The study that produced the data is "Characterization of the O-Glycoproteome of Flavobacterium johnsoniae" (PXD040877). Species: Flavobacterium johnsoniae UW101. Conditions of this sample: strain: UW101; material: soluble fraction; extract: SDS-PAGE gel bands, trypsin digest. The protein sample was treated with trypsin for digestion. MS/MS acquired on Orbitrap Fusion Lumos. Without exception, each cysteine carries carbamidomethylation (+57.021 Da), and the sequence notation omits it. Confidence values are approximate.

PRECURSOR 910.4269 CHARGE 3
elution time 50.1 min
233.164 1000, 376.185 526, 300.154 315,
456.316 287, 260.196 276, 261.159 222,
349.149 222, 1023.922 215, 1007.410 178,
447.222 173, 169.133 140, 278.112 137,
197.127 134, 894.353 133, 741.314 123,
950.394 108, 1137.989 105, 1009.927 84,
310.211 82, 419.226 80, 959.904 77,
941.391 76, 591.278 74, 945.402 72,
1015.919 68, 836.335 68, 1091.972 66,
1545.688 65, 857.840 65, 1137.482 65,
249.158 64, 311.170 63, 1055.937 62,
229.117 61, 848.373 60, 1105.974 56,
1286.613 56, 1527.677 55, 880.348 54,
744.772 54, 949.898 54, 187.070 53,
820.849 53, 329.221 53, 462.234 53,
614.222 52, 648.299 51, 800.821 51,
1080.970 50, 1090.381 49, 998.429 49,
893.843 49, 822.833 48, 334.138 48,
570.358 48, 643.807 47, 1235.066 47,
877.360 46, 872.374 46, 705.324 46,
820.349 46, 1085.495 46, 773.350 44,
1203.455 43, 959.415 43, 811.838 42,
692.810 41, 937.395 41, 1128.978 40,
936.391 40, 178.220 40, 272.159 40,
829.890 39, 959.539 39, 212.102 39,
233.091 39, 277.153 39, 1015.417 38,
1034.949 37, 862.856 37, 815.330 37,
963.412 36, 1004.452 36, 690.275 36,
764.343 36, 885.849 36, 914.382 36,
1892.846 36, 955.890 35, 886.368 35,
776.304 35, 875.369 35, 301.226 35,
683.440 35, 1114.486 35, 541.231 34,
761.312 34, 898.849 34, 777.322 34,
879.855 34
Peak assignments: none made
Call: unknown